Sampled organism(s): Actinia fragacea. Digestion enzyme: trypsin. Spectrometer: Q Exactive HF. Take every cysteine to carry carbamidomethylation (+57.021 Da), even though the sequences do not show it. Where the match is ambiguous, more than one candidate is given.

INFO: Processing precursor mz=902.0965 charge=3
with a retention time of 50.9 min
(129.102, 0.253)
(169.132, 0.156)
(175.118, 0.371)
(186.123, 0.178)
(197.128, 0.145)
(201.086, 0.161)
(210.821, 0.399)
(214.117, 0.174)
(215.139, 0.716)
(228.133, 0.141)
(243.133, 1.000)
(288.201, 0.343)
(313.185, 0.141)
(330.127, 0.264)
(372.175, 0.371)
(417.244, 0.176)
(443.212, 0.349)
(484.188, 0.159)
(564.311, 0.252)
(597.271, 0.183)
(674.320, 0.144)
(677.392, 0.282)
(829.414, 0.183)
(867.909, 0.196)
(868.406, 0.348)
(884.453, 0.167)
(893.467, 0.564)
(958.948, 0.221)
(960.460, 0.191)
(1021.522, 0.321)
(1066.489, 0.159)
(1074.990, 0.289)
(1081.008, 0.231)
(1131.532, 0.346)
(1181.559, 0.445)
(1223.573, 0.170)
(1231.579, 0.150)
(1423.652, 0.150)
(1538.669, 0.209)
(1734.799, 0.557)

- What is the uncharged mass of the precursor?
  Neutral mass: 2703.268 Da; formula: (m/z − 1.00728) × 3.

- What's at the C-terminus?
  Arginine, symbol R.

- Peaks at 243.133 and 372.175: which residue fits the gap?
  The gap amounts to 129.042; the matching residue is glutamate (E) at residue mass 129.043.

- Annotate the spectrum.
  {"175.118": "y1+", "288.201": "y2+", "417.244": "y3+", "564.311": "y4+", "677.392": "y5+", "893.467": "y7+", "1021.522": "y8+", "1181.559": "y9+", "1423.652": "y11+", "1538.669": "y12+", "1734.799": "y14+", "867.909": "y14++", "960.460": "y16++", "1074.990": "y18++", "1131.532": "y19++", "1231.579": "y21++", "243.133": "b2+", "372.175": "b3+", "443.212": "b4+", "1066.489": "y18-NH3++", "215.139": "a2+", "169.132": "int. PV-CO", "186.123": "int. GK", "197.128": "int. PV", "201.086": "int. EA", "228.133": "int. LN", "330.127": "int. EEA", "868.406": "y14++ isotope"}

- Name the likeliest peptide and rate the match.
  LEEALNDGKPVDNQCQSELFEIR, almost certain

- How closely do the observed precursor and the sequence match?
  Error -4.9 ppm vs. calculated m/z 902.1009.

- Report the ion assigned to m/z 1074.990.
  At m/z 1074.990: y18++, corresponding to the last 18 residues (NDGKPVDNQCQSELFEIR), charge 2+.

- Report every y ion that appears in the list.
  y1, y2, y3, y4, y5, y7, y8, y9, y11, y12, y14, y16, y18, y19 and y21.